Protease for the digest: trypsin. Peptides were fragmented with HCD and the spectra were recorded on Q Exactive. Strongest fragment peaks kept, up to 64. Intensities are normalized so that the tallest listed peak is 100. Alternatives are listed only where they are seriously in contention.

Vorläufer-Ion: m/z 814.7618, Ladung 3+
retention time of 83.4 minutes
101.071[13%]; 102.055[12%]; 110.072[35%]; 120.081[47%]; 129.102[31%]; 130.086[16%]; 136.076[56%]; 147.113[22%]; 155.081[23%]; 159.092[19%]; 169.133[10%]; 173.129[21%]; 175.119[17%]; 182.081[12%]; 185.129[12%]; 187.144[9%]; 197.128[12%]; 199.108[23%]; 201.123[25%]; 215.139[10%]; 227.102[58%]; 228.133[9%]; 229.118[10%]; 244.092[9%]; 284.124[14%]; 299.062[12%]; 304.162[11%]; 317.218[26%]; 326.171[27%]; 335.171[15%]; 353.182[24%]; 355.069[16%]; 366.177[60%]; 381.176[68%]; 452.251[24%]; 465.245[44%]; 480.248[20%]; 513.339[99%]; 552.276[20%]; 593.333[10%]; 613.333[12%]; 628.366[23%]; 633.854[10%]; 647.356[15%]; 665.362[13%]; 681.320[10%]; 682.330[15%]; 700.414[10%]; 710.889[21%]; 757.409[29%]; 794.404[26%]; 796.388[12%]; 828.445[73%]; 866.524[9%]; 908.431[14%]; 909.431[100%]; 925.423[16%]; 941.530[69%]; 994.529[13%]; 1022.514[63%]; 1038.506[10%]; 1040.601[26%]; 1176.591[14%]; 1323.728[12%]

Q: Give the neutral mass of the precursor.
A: 2441.264 Da, where the mass equals 3 times (m/z − 1.00728).

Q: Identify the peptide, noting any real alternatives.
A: DLHVSLEDLPGPEVLAEDPVGLK (confidence 99%)

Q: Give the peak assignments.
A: 102.055 imm(E); 110.072 imm(H); 129.102 y1-H2O+; 130.086 y1-NH3+; 147.113 y1+; 155.081 int PG; 169.133 int PV-CO; 185.129 int LA; 197.128 int PV; 199.108 int PE-CO; 201.123 a2+; 227.102 int PE; 229.118 b2+; 284.124 int GPE; 317.218 y3+; 326.171 int DLP; 366.177 b3+; 381.176 int PGPE; 465.245 b4+; 480.248 int PGPEV; 513.339 y5+; 552.276 b5+; 593.333 int PGPEVL; 628.366 y6+; 633.854 y12++; 647.356 b6-H2O+; 665.362 b6+; 710.889 y14++; 757.409 y7+; 794.404 b7+; 828.445 y8+; 909.431 b8+; 941.530 y9+; 1022.514 b9+; 1040.601 y10+; 1176.591 b11+